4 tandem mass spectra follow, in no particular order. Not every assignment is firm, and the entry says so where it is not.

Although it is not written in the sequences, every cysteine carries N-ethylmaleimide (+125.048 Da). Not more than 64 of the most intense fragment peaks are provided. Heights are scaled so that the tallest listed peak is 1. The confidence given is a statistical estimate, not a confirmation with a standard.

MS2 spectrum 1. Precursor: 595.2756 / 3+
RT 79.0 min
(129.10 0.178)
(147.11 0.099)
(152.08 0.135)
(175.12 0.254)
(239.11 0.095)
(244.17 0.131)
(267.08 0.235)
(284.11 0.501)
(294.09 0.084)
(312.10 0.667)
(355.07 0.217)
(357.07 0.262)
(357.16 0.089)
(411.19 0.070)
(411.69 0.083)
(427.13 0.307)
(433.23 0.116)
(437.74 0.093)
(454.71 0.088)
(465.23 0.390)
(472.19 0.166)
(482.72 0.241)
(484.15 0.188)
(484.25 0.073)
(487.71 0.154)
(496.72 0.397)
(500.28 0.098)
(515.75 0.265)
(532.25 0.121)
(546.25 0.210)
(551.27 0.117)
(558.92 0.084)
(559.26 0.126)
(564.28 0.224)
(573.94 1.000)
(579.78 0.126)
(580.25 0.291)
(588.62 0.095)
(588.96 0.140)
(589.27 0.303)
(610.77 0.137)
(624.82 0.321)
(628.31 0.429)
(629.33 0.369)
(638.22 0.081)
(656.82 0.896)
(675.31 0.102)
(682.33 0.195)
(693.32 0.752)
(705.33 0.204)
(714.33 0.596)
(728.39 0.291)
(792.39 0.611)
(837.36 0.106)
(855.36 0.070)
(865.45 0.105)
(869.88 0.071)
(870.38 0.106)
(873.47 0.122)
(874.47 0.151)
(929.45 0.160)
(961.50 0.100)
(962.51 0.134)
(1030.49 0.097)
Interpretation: CKDGPGATHVEIM[+15.9949]ER
Confidence in the match: 0.99
Peak assignments: 573.94 [p-CH4SO+++], 656.82 [y12++], 693.32 [y5], 792.39 [y6], 714.33 [y13++], 628.31 [y11++], 496.72 [b9++], 465.23 [y7++], 629.33 [y5-CH4SO], 624.82 [y12-CH4SO++], 589.27 [p-H2O+++], 728.39 [y6-CH4SO], 515.75 [y8++], 175.12 [y1], 564.28 [y4], 546.25 [b10++], 705.33 [y13-H2O++], 682.33 [y13-CH4SO++], 472.19 [b3], 929.45 [y7], 487.71 [b9-H2O++], 610.77 [b11++], 579.78 [y10++], 551.27 [y9++], 433.23 [y7-CH4SO++], 837.36 [b8-H2O], 865.45 [y7-CH4SO], 675.31 [y5-H2O], 500.28 [y4-CH4SO], 1030.49 [y8], 239.11 [int TH], 357.16 [b2], 855.36 [b8]

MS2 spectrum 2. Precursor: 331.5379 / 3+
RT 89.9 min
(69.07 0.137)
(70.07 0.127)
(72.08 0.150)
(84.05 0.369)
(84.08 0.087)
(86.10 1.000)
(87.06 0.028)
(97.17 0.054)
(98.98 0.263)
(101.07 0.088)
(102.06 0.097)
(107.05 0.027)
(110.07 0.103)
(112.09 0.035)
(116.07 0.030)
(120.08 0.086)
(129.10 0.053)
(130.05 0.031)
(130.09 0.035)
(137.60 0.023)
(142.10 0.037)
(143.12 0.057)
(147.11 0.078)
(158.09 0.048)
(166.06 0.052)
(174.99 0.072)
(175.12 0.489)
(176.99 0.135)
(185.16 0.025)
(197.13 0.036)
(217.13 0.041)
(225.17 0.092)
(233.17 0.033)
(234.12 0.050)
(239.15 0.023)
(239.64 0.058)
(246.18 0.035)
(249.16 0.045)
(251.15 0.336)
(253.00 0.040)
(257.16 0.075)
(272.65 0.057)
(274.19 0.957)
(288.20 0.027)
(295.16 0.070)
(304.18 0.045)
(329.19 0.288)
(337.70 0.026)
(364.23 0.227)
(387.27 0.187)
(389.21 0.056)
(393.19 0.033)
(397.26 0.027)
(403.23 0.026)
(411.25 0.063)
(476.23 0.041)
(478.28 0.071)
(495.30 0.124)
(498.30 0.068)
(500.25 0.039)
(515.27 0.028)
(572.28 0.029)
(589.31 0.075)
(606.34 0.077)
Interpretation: LHLNQLVR
Confidence in the match: 0.99
Peak assignments: 86.10 [L/I immonium], 274.19 [y2], 175.12 [y1], 84.05 [Q-NH3 immonium], 251.15 [b2], 364.23 [b3], 387.27 [y3], 72.08 [V immonium], 110.07 [H immonium], 101.07 [Q immonium], 606.34 [b5], 589.31 [b5-NH3], 257.16 [y2-NH3], 478.28 [b4], 295.16 [b5-NH3++], 498.30 [y4-NH3], 239.64 [b4++], 158.09 [y1-NH3], 112.09 [R-NH3 immonium], 87.06 [N immonium], 137.60 [y2++]

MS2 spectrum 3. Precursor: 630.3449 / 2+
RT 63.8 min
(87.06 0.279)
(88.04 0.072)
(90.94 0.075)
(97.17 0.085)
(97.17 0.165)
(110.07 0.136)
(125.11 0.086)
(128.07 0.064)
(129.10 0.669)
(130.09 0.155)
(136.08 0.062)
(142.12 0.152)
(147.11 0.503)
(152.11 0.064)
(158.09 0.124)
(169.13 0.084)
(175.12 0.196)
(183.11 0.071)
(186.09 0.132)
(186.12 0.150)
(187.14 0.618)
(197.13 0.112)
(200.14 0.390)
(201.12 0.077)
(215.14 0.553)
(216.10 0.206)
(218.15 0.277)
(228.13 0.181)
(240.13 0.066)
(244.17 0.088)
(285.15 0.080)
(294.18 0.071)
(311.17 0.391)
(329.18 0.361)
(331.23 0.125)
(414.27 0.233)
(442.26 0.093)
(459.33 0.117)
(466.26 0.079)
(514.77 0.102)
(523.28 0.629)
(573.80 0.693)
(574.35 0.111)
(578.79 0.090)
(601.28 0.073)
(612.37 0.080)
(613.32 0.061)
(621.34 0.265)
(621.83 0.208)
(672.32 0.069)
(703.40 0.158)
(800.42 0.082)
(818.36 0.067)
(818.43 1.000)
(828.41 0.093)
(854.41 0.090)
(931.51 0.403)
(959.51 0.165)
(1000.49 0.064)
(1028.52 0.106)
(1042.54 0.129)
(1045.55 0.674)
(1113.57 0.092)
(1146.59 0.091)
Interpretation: LTNIDEDKIAK
Confidence in the match: 0.99
Peak assignments: 818.43 [y7], 573.80 [y10++], 1045.55 [y9], 129.10 [y1-H2O], 523.28 [y9++], 187.14 [a2], 215.14 [b2], 147.11 [y1], 931.51 [y8], 311.17 [b3-H2O], 200.14 [y2-H2O], 329.18 [b3], 87.06 [N immonium], 218.15 [y2], 621.34 [p-H2O++], 414.27 [a4], 621.83 [p-NH3++], 216.10 [int TN], 228.13 [int NI], 703.40 [y6], 130.09 [y1-NH3], 1042.54 [b9], 331.23 [y3], 459.33 [y4], 197.13 [b2-H2O], 574.35 [y5], 1028.52 [y9-NH3], 514.77 [y9-NH3++], 442.26 [b4], 1113.57 [b10], 1146.59 [y10], 800.42 [y7-H2O], 466.26 [y8++], 201.12 [y2-NH3], 88.04 [D immonium]

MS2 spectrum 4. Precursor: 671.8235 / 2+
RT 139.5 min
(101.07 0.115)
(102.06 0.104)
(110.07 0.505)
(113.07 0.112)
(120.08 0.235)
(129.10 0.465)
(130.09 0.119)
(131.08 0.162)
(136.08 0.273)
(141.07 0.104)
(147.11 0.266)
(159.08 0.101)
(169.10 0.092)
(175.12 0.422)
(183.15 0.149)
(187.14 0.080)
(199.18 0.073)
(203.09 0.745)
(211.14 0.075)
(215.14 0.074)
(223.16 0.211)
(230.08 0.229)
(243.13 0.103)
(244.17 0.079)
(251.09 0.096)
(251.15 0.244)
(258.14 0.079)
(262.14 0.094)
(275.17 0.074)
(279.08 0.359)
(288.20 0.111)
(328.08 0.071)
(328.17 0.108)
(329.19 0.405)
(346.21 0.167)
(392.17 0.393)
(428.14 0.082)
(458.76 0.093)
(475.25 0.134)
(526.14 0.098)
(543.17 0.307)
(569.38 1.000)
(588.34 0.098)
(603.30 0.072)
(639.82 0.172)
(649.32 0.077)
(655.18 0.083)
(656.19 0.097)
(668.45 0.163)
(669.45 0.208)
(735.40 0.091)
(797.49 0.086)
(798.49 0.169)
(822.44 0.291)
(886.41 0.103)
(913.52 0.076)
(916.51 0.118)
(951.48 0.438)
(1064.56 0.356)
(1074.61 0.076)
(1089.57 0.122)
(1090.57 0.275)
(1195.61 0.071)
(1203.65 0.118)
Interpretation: M[+15.9949]MLESFIEAQK
Confidence in the match: 0.75
Next best: MM[+15.9949]LESFIEAQK (0.20)
Peak assignments under the best match: 129.10 [y1-H2O], 951.48 [y8], 392.17 [b3], 279.08 [b2], 1064.56 [y9], 822.44 [y7], 147.11 [y1], 120.08 [F immonium], 639.82 [p-CH4SO++], 346.21 [y3], 475.25 [y4], 130.09 [y1-NH3], 101.07 [Q immonium], 328.17 [b3-CH4SO], 102.06 [E immonium], 588.34 [y5], 251.09 [a2], 735.40 [y6], 258.14 [y2-NH3], 275.17 [y2], 1195.61 [y10]

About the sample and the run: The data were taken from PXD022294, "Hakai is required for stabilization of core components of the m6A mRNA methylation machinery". Sample origin: Drosophila melanogaster. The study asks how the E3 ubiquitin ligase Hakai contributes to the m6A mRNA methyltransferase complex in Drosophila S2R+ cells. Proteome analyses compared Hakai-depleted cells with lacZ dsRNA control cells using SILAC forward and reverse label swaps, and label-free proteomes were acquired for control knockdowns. Conditions of this sample: strain: S2R+; material: cells; genotype: control knockdown (lacZ dsRNA). The digesting enzyme was trypsin. Recorded with HCD fragmentation (instrument: Q Exactive Plus).